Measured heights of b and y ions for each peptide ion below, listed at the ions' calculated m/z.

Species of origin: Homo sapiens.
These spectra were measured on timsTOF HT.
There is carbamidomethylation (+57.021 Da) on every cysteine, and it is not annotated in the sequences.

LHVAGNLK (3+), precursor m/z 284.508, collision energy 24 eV
251.1503 100 b2
260.1969 66 y2
350.2187 69 b3
431.2613 37 y4
478.2773 38 b5
502.2984 44 y5

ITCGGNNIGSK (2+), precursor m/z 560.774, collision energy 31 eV
215.1390 26 b2
234.1448 11 y2
291.1663 26 y3
375.1697 10 b3
404.2504 20 y4
518.2933 30 y5
632.3362 23 y6
689.3577 59 y7
717.2985 7 b7
746.3792 100 y8
830.3825 8 b8
906.4098 79 y9
1007.4575 50 y10

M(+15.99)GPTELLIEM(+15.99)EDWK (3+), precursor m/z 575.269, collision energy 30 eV
205.0641 39 b2
333.1921 39 y2
403.1646 50 b4
448.2191 14 y3
483.7155 48 y7^2
532.2072 26 b5
540.2575 100 y8^2
577.2617 47 y4
645.2913 68 b6
724.2971 36 y5
758.3753 31 b7
853.3397 49 y6
871.4594 34 b8
966.4237 53 y7
1079.5078 36 y8

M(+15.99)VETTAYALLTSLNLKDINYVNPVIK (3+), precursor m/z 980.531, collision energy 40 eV
247.1111 79 b2
376.1537 100 b3
456.3181 24 y4
477.2014 30 b4
570.3610 35 y5
578.2490 23 b5
649.2861 27 b6
708.4165 28 y12^2
765.4379 40 y13^2
812.3495 19 b7
832.4927 20 y7
865.4960 47 y15^2
883.4739 19 b16^2
916.0198 47 y16^2
940.9874 39 b17^2
946.5356 32 y8
972.5618 25 y17^2
996.4706 21 b9
1029.1039 22 y18^2
1054.5508 26 b19^2
1059.6198 23 y9
1064.6224 28 y19^2
1109.5547 25 b10
1146.1541 34 y20^2
1181.6726 29 y21^2
1232.1965 44 y22^2
1242.6382 28 b22^2
1282.7203 36 y23^2
1347.2417 44 y24^2
1396.7759 50 y25^2
1410.7185 15 b13

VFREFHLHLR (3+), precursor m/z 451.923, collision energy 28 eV
213.1346 75 y3^2
247.1441 100 b2
288.2030 34 y2
403.2452 30 b3
425.2619 49 y3
465.2532 90 b7^2
532.2878 45 b4
538.3460 37 y4
627.8464 70 y9^2
675.4049 37 y5
679.3562 86 b5
816.4152 59 b6
822.4733 42 y6
929.4992 32 b7

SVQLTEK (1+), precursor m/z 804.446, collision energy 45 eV
276.1554 76 y2
315.1663 80 b3
377.2031 78 y3
428.2504 98 b4
490.2871 100 y4
529.2980 92 b5
618.3457 43 y5

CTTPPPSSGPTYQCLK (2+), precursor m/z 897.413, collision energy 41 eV
262.0856 59 b2
363.1333 77 b3
420.2275 100 y3
548.2861 36 y4
654.2916 33 b6
828.3557 74 b8
966.4713 89 y8
1237.5881 33 y11
1334.6409 72 y12
1431.6937 41 y13

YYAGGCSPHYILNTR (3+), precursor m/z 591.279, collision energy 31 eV
327.1339 45 b2
390.2096 41 y3
390.2242 41 y6^2
503.2936 37 y4
630.8113 35 y10^2
659.3221 45 y11^2
687.8328 65 y12^2
723.3513 100 y13^2
779.4410 41 y6
804.8830 63 y14^2
993.3883 40 b9
1013.5527 29 y8
1100.5847 22 y9
1374.6583 28 y12

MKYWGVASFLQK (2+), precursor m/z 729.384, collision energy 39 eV
260.1427 46 b2
275.1714 65 y2
388.2554 39 y3
423.2061 92 b3
535.3239 44 y4
622.3559 100 y5
666.3068 22 b5
693.3930 47 y6
765.3752 46 b6
792.4614 45 y7
849.4829 48 y8
923.4444 48 b8
1035.5621 41 y9
1070.5128 46 b9
1198.6255 46 y10
1311.6554 25 b11

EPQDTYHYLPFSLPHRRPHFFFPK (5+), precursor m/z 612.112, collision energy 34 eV
244.1656 45 y2
391.2340 71 y3
538.2954 29 y8^2
538.3024 44 y4
616.3460 55 y9^2
685.3708 39 y5
733.4019 49 y11^2
789.9438 91 y12^2
833.4599 75 y13^2
906.9941 89 y14^2
919.4825 56 y7
955.5204 100 y15^2
1012.0625 82 y16^2
1075.5836 71 y8
1093.5941 54 y17^2